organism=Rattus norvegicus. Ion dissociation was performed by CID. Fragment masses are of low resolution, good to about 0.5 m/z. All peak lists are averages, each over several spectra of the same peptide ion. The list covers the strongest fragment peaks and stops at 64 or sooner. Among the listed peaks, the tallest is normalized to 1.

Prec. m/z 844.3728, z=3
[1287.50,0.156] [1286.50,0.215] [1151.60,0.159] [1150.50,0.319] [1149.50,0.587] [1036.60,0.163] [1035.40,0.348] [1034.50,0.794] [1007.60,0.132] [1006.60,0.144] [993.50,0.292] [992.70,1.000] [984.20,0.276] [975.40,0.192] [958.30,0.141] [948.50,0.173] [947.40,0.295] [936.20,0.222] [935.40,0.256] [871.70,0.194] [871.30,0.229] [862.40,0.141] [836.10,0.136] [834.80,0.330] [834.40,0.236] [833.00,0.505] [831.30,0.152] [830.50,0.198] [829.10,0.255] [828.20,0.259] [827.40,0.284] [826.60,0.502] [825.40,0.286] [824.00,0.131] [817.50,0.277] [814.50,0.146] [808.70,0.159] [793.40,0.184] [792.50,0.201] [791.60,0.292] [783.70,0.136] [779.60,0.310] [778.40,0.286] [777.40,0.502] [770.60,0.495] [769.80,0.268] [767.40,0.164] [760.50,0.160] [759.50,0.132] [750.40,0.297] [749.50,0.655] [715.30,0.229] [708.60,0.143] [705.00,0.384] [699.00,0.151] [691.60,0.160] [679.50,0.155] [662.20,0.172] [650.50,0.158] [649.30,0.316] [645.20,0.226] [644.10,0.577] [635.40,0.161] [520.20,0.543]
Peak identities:
ion	m/z
y4	520.20
y11++	644.10
y5	649.30
b5 or y18+++	662.20
y12++	679.50
y19+++	705.00
y13++	715.30
b13++	749.50
y6	777.40
y6 13C	778.40
b7	862.40
y17++	935.40
y8	947.40
y8 13C	948.50
b8	975.40
y18++	992.70
b18++	1006.60
y9	1034.50
y9 13C	1035.40
y10	1149.50
y10 13C	1150.50
y11	1286.50
y11 13C	1287.50
Matches:
1. C(+39.99)FEKNEAIQAAHDSVAQEGQC(+57.02)R | 99%
PTMs: cyclised carbamidomethylation on C1 and carbamidomethylation on C21; Share of listed intensity explained: 48%; Cleavages seen: 14 of 21; Species: Rattus norvegicus